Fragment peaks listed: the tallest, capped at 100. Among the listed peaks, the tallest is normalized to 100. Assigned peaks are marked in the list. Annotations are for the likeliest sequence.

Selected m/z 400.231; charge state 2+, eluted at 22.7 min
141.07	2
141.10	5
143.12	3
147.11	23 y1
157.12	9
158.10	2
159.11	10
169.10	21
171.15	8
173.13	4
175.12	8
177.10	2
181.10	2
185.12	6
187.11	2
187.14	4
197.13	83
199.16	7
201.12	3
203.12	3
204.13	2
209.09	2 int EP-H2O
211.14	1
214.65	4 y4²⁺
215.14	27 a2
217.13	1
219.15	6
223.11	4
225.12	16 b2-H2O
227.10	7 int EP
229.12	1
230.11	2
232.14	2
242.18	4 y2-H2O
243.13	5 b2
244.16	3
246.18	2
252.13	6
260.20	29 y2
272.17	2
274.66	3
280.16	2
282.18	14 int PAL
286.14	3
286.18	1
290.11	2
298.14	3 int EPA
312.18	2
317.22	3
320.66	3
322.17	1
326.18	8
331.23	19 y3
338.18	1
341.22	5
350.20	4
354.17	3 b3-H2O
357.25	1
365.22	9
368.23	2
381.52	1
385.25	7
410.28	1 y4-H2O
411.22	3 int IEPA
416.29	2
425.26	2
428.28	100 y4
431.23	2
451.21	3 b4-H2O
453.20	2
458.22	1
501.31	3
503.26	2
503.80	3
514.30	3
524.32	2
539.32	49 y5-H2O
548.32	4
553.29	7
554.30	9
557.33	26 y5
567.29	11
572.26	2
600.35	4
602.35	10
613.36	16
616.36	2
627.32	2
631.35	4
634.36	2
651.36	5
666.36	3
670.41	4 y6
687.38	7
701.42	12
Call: EIEPALK, 0.99
Mods: none | Formula: C36H62N8O12 | Calculated monoisotopic mass: 798.4487 Da | Explained intensity: 46% | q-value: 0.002 | Neutral mass: 798.447 Da

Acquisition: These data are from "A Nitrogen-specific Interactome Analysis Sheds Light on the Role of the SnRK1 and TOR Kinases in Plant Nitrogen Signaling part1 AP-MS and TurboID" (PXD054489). The sample material stems from Arabidopsis thaliana. AP-MS: IgG magnetic bead purification of GSrhino baits, on-bead Trypsin/Lys-C digest. PL-MS: TurboID biotinylation, streptavidin enrichment under denaturing conditions, on-bead digest plus acid elution. Nano-LC on 50 cm µPAC C18 column, Q Exactive DDA top5, positive mode. Conditions of this sample: strain: PSB-D cell culture; material: cell suspension culture cells. Digested with trypsin. The measurements were made on Q Exactive.